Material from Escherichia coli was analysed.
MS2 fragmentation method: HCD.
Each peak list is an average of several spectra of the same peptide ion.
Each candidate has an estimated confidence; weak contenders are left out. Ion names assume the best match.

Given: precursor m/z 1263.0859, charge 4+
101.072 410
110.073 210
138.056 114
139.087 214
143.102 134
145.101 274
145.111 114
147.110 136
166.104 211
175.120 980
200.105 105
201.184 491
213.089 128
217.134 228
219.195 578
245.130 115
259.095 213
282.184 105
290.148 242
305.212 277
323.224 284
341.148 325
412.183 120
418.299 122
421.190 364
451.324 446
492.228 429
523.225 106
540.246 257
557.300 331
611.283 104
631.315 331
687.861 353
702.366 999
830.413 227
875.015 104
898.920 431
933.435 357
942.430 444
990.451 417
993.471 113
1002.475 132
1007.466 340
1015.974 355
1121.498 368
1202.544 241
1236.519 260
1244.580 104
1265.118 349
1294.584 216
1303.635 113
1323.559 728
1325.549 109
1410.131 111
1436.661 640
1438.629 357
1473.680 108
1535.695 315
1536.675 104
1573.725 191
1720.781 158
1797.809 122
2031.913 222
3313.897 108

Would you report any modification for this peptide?
Yes; an iTRAQ 8-plex tag on the N-terminus, carbamidomethylation on C10 and carbamidomethylation on C33.

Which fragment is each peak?
y1 +R	175.120
y2 +D	290.148
y3 +M	421.190
y4 +A	492.228
y6 +PL	702.366
y7 +Q	830.413
y8 +C[Carbamidomethyl]	990.451
y9 +M	1121.498
y10 +D	1236.519
y11 +S	1323.559
y12 +L	1436.661
y13 +V	1535.695
y15 +NA	1720.781
y39³⁺	1536.675
b2 +[iTRAQ8plex]-HD	557.300
b7²⁺	631.315
b8²⁺ +L	687.861
b11²⁺ +FC[Carbamidomethyl]D	898.920
b12²⁺ +S	942.430
b13²⁺ +F	1015.974
b16²⁺ +PFE	1202.544
b18²⁺ +TT	1303.635
b21²⁺ +PDQ	1473.680
y35-NH3²⁺	2031.913
b7-NH3	1244.580
b12-H2O²⁺	933.435
b13-NH3²⁺	1007.466
b18-H2O²⁺	1294.584
internal QA	200.105
internal PD	213.089
internal FP-CO	217.134
internal FP	245.130
internal PLA	282.184
internal PDQ	341.148
internal PDQA	412.183
internal PDQAQ	540.246
internal PDQAQA	611.283
imm(Q)	101.072
imm(H)	110.073
tag ion	305.212

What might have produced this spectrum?
1. [iTRAQ8plex]-HDREQYQLFC[Carbamidomethyl]DSFPFETTPDQAQAINAVLSDMC[Carbamidomethyl]QPLAMDR: very strong, 99%